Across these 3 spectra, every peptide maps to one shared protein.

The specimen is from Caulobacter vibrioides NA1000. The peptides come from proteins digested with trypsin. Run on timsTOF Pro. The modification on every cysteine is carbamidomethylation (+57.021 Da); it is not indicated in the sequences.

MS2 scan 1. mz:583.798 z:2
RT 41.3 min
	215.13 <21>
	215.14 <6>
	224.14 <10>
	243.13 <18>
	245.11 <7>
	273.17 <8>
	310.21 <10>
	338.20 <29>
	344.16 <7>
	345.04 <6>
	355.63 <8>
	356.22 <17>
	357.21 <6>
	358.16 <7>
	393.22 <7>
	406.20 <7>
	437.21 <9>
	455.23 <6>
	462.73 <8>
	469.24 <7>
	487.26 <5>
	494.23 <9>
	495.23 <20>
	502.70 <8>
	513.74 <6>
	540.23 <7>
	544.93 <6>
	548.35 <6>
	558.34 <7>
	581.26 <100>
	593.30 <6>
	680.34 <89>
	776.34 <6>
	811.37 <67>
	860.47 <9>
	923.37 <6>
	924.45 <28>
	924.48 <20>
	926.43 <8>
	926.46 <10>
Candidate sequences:
- Q(deam)LLMVSGFDR (firm)
Ion assignments: 437.21 is y3, 494.23 is y4, 581.26 is y5, 680.34 is y6, 811.37 is y7, 406.20 is y7++, 924.45 is y8, 462.73 is y8++, 243.13 is b2, 356.22 is b3, 487.26 is b4, 338.20 is b3-H2O, 469.24 is b4-H2O

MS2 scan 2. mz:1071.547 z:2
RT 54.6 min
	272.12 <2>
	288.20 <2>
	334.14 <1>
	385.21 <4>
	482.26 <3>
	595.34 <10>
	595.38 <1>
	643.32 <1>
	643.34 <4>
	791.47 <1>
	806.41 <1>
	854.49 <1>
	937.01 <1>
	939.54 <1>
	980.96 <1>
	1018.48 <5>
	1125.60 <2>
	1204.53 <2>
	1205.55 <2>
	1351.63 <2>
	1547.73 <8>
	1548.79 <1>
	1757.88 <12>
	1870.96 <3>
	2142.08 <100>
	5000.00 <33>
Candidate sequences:
- AAELPLPVFGEPDYPEEIR (firm)
Ion assignments: 288.20 is y2, 643.34 is y5, 806.41 is y6, 1018.48 is y8, 1204.53 is y10, 1351.63 is y11, 1547.73 is y13, 1757.88 is y15, 1870.96 is y16, 385.21 is b4, 482.26 is b5, 595.34 is b6, 791.47 is b8, 2142.08 is precursor, 334.14 is int. FGE, 1205.55 is y10 M+1

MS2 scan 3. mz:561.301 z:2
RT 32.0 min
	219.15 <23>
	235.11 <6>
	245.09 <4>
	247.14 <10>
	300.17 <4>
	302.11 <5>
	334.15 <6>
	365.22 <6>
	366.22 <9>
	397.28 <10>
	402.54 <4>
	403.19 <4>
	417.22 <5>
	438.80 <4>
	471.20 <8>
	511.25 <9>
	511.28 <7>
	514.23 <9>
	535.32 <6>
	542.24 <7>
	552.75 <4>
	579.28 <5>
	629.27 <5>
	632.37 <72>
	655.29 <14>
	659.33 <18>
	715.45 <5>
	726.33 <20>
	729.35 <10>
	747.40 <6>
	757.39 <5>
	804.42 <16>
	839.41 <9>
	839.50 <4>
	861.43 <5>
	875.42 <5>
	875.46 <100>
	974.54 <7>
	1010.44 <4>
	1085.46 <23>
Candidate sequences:
- FVAGDPAVFAK (firm)
Ion assignments: 365.22 is y3, 535.32 is y5, 632.37 is y6, 747.40 is y7, 804.42 is y8, 875.46 is y9, 247.14 is b2, 757.39 is b8, 300.17 is b3-H2O, 219.15 is a2

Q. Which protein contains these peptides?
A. Aspartate--tRNA(Asp/Asn) ligase (aspS, Q9A734).

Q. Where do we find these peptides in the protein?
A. AAELPLPVFGEPDYPEEIR (107-125), QLLMVSGFDR (203-212), FVAGDPAVFAK (413-423).

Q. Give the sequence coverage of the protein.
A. Residues covered: 40; residues in the protein: 609; coverage: 7%.